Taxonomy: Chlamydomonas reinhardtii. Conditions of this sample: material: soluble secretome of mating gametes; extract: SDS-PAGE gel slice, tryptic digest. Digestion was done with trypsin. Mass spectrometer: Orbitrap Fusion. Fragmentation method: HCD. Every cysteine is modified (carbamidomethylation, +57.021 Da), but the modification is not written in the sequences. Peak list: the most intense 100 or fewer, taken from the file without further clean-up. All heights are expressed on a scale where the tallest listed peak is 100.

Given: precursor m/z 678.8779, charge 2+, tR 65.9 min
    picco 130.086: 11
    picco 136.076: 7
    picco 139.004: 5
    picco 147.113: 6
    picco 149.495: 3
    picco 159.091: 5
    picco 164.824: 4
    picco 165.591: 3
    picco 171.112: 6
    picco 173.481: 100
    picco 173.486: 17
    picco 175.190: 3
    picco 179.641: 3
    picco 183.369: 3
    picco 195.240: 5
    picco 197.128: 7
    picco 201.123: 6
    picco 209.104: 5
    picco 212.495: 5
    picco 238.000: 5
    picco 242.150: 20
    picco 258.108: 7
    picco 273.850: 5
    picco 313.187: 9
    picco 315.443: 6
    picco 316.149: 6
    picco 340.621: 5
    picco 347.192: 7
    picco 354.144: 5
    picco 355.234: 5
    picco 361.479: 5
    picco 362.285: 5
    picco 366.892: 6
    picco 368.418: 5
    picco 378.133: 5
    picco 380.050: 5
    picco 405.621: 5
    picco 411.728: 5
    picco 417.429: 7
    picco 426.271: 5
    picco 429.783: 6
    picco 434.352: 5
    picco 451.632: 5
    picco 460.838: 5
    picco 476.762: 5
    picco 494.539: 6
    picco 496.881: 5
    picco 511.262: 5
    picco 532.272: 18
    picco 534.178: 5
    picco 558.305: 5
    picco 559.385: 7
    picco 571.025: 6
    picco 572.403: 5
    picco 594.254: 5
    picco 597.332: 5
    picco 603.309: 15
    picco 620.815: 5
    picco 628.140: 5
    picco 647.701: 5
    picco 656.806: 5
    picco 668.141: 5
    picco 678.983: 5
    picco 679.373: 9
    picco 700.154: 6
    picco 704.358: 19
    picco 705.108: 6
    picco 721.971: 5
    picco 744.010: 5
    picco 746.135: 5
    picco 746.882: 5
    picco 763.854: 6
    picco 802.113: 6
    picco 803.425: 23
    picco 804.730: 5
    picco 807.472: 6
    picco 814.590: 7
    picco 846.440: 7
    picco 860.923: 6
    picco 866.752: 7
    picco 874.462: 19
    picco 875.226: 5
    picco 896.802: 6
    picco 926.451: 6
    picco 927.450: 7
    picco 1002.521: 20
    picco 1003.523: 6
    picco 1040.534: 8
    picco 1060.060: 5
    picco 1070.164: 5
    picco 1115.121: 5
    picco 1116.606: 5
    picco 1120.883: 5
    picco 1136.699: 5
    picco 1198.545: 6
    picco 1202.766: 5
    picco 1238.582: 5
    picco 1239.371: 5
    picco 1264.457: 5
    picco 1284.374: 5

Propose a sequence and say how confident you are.
GALIQAVTAGGAAEK
Chance of being right: 0.99

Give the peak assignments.
y1-NH3 = 130.086 | y1 = 147.113 | b3 = 242.150 | internal IQA = 313.187 | y3 = 347.192 | b4 = 355.234 | internal ALIQ = 426.271 | y6 = 532.272 | y12 2+ = 558.305 | y7 = 603.309 | y8 = 704.358 | y9 = 803.425 | b9-H2O = 807.472 | y10 = 874.462 | y11 = 1002.521 | y11 13C = 1003.523

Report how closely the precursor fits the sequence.
The error is +0.3 ppm relative to the theoretical m/z of 678.8777.

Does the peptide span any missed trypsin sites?
No.